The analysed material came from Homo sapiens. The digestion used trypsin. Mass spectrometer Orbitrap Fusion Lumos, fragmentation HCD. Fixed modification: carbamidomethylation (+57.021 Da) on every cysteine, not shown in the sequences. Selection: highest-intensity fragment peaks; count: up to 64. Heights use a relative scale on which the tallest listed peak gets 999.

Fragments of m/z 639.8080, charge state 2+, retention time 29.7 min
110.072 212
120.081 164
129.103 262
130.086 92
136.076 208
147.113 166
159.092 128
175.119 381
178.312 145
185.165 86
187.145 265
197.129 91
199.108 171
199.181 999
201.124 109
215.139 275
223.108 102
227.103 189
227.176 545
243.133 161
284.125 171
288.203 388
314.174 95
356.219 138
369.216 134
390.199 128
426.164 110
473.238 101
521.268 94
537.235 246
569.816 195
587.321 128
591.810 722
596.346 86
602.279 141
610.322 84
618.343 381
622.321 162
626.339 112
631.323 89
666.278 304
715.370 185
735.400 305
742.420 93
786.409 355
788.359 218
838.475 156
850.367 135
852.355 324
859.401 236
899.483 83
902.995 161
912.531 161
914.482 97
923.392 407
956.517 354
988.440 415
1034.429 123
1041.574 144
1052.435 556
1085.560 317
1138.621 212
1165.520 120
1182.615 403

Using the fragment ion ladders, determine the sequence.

In neutral form, the 2+ precursor at m/z 639.8080 has a mass of 1277.601 Da.

y series from the C-terminal end, starting value H2O + H+ (19.018):
y1 147.113: +128.095 = K
y3 390.199: +243.086 = possibly D + Q, or E + N, or G + W
y4 537.235: +147.036 = M(+15.99)
y5 666.278: +129.043 = E
y6 852.355: +186.077 = W
y7 923.392: +71.037 = A
y8 1052.435: +129.043 = E
y9 1165.520: +113.085 = L/I
Mass difference, last y ion to MH+: 113.09 = L/I

In the b series, reading runs from the N-terminus and begins at a proton (1.007):
b2 227.176: +226.169 = a gap consistent with L/I + L/I
b3 356.219: +129.043 = E

These singly charged ions give only part of the sequence: LLEAWEM[Oxidation]<gap 243.086>K. L stands for leucine or isoleucine, which have the same mass.

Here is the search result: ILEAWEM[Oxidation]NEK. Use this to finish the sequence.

NE accounts for the 243.086 gap (calc. 243.086).
Calculated mass 1277.596 Da; observed 1277.601 Da.

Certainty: almost certain
Interpreted peaks:
129.103 y1-H2O
130.086 y1-NH3
147.113 y1
159.092 imm W
199.181 a2
227.176 b2
314.174 int(LEA)
356.219 b3
390.199 y3
473.238 y4-CH4SO
537.235 y4
602.279 y5-CH4SO
666.278 y5
788.359 y6-CH4SO
852.355 y6
859.401 y7-CH4SO
923.392 y7
988.440 y8-CH4SO
1034.429 y8-H2O
1052.435 y8
1165.520 y9